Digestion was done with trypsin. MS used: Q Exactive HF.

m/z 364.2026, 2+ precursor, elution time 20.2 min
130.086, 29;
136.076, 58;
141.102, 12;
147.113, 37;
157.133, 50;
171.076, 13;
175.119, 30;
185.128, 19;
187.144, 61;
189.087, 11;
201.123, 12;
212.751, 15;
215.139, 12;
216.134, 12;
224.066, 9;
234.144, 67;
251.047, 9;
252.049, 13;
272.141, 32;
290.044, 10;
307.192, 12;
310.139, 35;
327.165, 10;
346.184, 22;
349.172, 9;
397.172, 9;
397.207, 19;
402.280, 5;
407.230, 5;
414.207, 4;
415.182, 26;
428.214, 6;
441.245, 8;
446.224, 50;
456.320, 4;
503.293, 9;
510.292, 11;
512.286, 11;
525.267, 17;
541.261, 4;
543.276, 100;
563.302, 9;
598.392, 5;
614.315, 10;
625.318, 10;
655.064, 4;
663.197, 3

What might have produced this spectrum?
IAPPDSK [near certain, 99%]

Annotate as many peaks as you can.
y1 147.113; y2 234.144; y3 349.172; y4 446.224; y5 543.276; y5^2 272.141; y6 614.315; b2 185.128; y1-17 130.086; y2-18 216.134; y4-18 428.214; y5-18 525.267; a2 157.133; PPD internal 310.139; PPDS internal 397.172

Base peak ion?
m/z 543.276, ion y5, the last 5 residues (PPDSK), charge 1+.

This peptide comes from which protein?
Nuclear envelope pore membrane protein POM 121 (Pom121, Q8K3Z9), residues 250 to 256; it is shared, with other genes numbering 1.

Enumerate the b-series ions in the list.
b2.

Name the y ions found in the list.
y1, y2, y3, y4, y5 and y6.